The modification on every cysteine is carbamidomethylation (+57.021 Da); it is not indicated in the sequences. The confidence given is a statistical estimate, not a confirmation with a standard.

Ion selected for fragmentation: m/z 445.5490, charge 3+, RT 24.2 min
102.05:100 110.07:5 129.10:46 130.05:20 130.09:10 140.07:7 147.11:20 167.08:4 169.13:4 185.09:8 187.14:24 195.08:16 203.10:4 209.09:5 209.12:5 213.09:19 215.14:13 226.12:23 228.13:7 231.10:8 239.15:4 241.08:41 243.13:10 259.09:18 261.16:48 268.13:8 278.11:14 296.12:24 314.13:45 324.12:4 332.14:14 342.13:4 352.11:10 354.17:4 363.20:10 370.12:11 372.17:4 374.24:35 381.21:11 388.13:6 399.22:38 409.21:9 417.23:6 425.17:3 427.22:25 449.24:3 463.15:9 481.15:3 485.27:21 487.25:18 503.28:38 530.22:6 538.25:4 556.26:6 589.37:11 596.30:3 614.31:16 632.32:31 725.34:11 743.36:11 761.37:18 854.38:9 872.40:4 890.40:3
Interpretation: ETTIEEEELNK, probability 0.99
Mods: none; Calculated monoisotopic mass: 1333.6249 Da; Matched intensity: 46%; Cleavages seen: 9 of 10; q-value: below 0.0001; Taxon: Sordaria macrospora; Order not fixed by the main ion series: E1-T2
Annotation:
* 147.11 = y1+
* 261.16 = y2+
* 374.24 = y3+
* 503.28 = y4+
* 632.32 = y5+
* 761.37 = y6+
* 890.40 = y7+
* 231.10 = b2+
* 332.14 = b3+
* 129.10 = y1-H2O+
* 130.09 = y1-NH3+
* 485.27 = y4-H2O+
* 614.31 = y5-H2O+
* 743.36 = y6-H2O+
* 872.40 = y7-H2O+
* 213.09 = b2-H2O+
* 314.13 = b3-H2O+
* 427.22 = b4-H2O+
* 556.26 = b5-H2O+
* 203.10 = a2+
* 354.17 = internal-IEE-H2O
* 370.12 = internal-EEE-H2O
* 372.17 = internal-IEE
* 388.13 = internal-EEE

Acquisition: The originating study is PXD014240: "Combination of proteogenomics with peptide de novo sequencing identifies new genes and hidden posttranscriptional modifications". Source species: Sordaria macrospora. Sample conditions: strain: R19027 (wild type); genotype: wild type; genome: PRJNA391581; material: mycelium; time: 7 days; medium: BMM liquid medium; method: trypsin digestion, pH 8. Proteins were cut into peptides with trypsin.